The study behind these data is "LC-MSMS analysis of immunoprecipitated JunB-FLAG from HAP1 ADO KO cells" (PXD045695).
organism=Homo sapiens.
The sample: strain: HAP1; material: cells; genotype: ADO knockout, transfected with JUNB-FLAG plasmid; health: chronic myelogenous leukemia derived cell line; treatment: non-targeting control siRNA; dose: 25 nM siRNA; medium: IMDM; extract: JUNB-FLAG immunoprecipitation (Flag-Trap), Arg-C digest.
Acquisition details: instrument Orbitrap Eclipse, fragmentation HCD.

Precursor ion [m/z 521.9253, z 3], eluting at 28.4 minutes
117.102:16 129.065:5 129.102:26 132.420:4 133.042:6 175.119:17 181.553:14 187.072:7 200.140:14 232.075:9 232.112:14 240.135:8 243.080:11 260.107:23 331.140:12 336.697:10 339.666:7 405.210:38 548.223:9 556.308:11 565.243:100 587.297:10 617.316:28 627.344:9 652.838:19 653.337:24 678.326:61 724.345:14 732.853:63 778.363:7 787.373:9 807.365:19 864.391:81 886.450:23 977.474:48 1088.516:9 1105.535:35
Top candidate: VC[Carbamidomethyl]AKQLGELC[Carbamidomethyl]TER [high, 99%]
Modified residues: carbamidomethylation on C2 and carbamidomethylation on C10
Mass error: -0.3 ppm
Explained intensity: 83%
Cleavages seen: 11 of 12
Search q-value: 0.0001
From protein: CCN family member 2 (CCN2, P29279)
Observed mass: 1562.754 Da
Order not fixed by the main ion series: T11-E12
Annotation:
565.243 y4
864.391 y7
732.853 y12 2+
678.326 y5
977.474 y8
405.210 y3
1105.535 y9
617.316 y10 2+
653.337 y11 2+ 13C
886.450 b8
260.107 b2
652.838 y11 2+
807.365 y6
175.119 y1
724.345 y12-NH3 2+
232.112 a2
200.140 internal AK
331.140 b3
587.297 b5
1088.516 y9-NH3
232.075 internal C[Carbamidomethyl]A
187.072 internal GE
339.666 y5 2+
133.042 imm(C(cam))